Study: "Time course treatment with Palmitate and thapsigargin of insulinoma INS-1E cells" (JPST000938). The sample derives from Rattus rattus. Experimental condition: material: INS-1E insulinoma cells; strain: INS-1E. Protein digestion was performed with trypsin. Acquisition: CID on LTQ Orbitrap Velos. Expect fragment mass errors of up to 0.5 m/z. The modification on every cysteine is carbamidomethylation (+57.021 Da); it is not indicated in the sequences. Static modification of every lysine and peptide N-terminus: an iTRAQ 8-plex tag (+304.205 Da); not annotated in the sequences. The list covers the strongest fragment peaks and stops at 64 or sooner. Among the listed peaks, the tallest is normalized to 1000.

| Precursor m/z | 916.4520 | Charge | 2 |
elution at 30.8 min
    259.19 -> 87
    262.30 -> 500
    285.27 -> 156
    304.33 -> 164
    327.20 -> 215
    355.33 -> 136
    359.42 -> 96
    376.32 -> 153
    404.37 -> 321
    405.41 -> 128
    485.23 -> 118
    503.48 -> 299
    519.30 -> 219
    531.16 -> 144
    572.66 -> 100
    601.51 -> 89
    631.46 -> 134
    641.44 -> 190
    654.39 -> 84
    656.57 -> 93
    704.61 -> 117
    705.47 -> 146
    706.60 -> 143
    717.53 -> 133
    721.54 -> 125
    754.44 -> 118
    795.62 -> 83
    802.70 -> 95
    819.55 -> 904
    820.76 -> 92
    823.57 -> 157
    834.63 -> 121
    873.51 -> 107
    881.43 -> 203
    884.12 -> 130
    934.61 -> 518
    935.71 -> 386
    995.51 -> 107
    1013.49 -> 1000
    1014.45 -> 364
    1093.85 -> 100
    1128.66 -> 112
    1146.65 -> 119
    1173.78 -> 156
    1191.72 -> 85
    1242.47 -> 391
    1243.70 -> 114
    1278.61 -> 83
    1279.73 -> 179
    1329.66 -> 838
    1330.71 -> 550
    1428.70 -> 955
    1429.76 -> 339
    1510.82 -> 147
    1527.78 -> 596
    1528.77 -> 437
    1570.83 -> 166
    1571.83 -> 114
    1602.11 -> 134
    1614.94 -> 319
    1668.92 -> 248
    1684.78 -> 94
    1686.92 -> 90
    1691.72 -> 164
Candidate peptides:
* VVSNDDGSISYESR (confidence 99%)
Modifications: only the fixed ones; Theoretical neutral mass: 1830.8902 Da; Precursor mass error: -0.4 ppm; Share of listed intensity explained: 60%; Backbone bonds with an ion: 10 of 13; Source protein: Protein strawberry notch homolog 1 (Sbno1, Q5BJL5)
Fragment matches: 262.30: y2 | 641.44: y5 | 754.44: y6 | 1013.49: y9 | 1128.66: y10 | 1242.47: y11 | 1329.66: y12 | 1428.70: y13 | 404.37: b1 | 503.48: b2 | 704.61: b4 | 819.55: b5 | 934.61: b6 | 1191.72: b9 | 1278.61: b10 | 1570.83: b12 | 823.57: y7-H2O | 995.51: y9-H2O | 656.57: y12-H2O²⁺ | 1173.78: b9-H2O | 376.32: a1 | 935.71: b6 isotope | 1014.45: y9 isotope | 1330.71: y12 isotope | 1429.76: y13 isotope | 1571.83: b12 isotope